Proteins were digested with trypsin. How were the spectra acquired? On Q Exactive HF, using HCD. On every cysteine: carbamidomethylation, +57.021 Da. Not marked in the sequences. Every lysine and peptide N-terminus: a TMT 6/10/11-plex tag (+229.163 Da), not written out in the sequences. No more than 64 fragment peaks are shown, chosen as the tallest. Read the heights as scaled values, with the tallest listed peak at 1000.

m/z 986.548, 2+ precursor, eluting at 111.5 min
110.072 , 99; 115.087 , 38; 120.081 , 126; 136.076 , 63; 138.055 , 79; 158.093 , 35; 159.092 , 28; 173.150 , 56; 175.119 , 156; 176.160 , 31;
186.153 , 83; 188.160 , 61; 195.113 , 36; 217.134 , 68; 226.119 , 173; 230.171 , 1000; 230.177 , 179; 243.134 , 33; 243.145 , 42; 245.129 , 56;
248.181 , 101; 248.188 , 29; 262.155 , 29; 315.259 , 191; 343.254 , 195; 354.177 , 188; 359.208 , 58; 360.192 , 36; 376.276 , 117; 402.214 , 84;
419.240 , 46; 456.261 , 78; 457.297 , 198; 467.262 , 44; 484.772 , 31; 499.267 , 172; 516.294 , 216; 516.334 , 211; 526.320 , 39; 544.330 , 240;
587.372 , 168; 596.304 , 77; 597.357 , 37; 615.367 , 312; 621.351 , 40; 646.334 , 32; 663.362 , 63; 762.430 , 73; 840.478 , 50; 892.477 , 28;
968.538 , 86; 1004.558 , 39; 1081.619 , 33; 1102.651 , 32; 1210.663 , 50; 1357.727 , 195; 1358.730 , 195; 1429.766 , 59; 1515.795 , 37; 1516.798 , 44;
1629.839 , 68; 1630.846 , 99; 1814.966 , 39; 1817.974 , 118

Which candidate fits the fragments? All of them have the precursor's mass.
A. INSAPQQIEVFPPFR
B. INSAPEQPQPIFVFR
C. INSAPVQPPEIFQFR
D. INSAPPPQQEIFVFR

Chosen: A (INSAPQQIEVFPPFR).

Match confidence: 0.99
What each peak is: y1 at 175.119, y3 at 419.240, y4 at 516.294, y5 at 663.362, y6 at 762.430, y8 at 1004.558, y11 at 1357.727, y13 at 1515.795, y14 at 1629.839, b1 at 343.254, b2 at 457.297, b3 at 544.330, b4 at 615.367, b6 at 840.478, b7 at 968.538, b8 at 1081.619, b9 at 1210.663, y1-NH3 at 158.093, y3-NH3 at 402.214, y4-NH3 at 499.267, y5-NH3 at 646.334, b3-H2O at 526.320, b4-H2O at 597.357, a1 at 315.259, a3 at 516.334, a4 at 587.372, internal PP at 195.113, internal FP-CO at 217.134, internal PQ at 226.119, internal IE at 243.134, internal FP at 245.129, internal PQQ at 354.177, internal PQQI at 467.262, internal PQQIE at 596.304, imm(F) at 120.081, whole tag at 230.171, y11 M+1 at 1358.730, y13 M+1 at 1516.798, y14 M+1 at 1630.846